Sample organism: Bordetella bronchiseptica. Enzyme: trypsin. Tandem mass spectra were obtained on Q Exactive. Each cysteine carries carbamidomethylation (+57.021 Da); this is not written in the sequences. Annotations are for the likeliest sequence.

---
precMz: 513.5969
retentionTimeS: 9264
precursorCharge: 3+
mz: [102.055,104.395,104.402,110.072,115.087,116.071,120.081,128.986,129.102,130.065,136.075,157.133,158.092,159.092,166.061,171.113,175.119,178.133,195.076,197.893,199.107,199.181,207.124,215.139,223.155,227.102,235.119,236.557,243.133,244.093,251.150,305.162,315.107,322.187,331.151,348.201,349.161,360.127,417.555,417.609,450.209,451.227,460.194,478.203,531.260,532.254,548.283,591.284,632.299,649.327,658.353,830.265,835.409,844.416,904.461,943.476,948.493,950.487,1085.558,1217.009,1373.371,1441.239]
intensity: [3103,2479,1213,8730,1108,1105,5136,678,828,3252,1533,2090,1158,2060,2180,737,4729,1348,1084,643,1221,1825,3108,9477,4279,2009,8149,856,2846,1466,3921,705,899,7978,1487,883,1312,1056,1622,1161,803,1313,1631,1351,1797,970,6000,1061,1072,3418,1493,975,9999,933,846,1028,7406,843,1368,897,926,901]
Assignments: 102.06 immonium E, 110.07 immonium H, 120.08 immonium F, 158.09 y1-NH3, 159.09 immonium W, 171.11 int(TP-CO), 175.12 y1, 199.11 int(TP), 207.12 int(PH-CO), 215.14 a2, 223.16 int(HL-CO), 227.10 int(PE), 235.12 int(PH), 243.13 b2, 244.09 int(EN), 251.15 int(HL), 305.16 y2-NH3, 322.19 y2, 348.20 int(PHL), 349.16 int(NPH), 451.23 y3, 478.20 int(ENPH), 531.26 y4-NH3, 548.28 y4, 591.28 b5, 632.30 y5-NH3, 649.33 y5, 835.41 y6, 948.49 y7, 1085.56 y8
Interpretation: LENPHLWTPEFR
Conf.: very high
Alternative assignments: -
Modifications: none; Theoretical neutral mass: 1537.7678 Da; Precursor error: +0.7 ppm; Matched intensity: 73%; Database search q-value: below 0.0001; Stretches of unproven order: L1-E2, N3-P4